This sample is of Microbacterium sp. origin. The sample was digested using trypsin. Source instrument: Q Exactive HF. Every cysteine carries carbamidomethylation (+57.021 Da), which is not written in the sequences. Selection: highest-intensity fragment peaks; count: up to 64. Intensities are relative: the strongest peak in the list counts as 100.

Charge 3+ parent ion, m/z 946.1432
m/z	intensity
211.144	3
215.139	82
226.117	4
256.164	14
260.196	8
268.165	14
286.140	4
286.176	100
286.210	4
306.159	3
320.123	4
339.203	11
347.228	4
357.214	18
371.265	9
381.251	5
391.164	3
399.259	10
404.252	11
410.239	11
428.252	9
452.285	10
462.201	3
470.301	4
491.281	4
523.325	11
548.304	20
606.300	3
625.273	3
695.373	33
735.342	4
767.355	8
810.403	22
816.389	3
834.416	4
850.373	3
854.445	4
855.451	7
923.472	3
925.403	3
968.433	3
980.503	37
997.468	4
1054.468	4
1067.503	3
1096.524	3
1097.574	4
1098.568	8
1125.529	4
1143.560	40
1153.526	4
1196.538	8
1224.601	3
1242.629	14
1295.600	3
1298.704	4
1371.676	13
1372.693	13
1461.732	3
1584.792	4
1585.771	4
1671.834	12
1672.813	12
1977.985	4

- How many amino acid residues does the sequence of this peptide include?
  Residues: 28.

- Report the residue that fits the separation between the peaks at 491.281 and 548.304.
  Subtraction gives 57.023, which matches the residue mass of glycine (G) (57.021).

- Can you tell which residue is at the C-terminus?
  Lysine (K)

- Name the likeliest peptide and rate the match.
  TIAIAAGFDPAHSNVEVYGLDFGSGSLK (confidence 0.99)

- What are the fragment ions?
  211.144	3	?
215.139	82	b2
226.117	4	?
256.164	14	internal AIA
260.196	8	y2
268.165	14	b3-H2O
286.140	4	internal GLD
286.176	100	b3
286.210	4	?
306.159	3	?
320.123	4	internal GFD
339.203	11	?
347.228	4	y3
357.214	18	?
371.265	9	a4
381.251	5	b4-H2O
391.164	3	internal AGFD
399.259	10	b4
404.252	11	y4
410.239	11	?
428.252	9	?
452.285	10	b5-H2O
462.201	3	?
470.301	4	b5
491.281	4	y5
523.325	11	b6-H2O
548.304	20	y6
606.300	3	internal PAHSNV
625.273	3	?
695.373	33	y7
735.342	4	?
767.355	8	?
810.403	22	y8
816.389	3	?
834.416	4	?
850.373	3	?
854.445	4	?
855.451	7	?
923.472	3	y9
925.403	3	?
968.433	3	?
980.503	37	y10
997.468	4	?
1054.468	4	?
1067.503	3	?
1096.524	3	?
1097.574	4	?
1098.568	8	?
1125.529	4	?
1143.560	40	y11
1153.526	4	?
1196.538	8	?
1224.601	3	?
1242.629	14	y12
1295.600	3	?
1298.704	4	?
1371.676	13	y13
1372.693	13	?
1461.732	3	?
1584.792	4	y15
1585.771	4	?
1671.834	12	y16
1672.813	12	?
1977.985	4	?

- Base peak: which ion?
  m/z 286.176 corresponds to b3, i.e. the first 3 residues (TIA), charge 1+.

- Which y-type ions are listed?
  y2, y3, y4, y5, y6, y7, y8, y9, y10, y11, y12, y13, y15 and y16.

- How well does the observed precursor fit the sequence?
  The theoretical m/z is 946.1433, which gives an error of -0.1 ppm.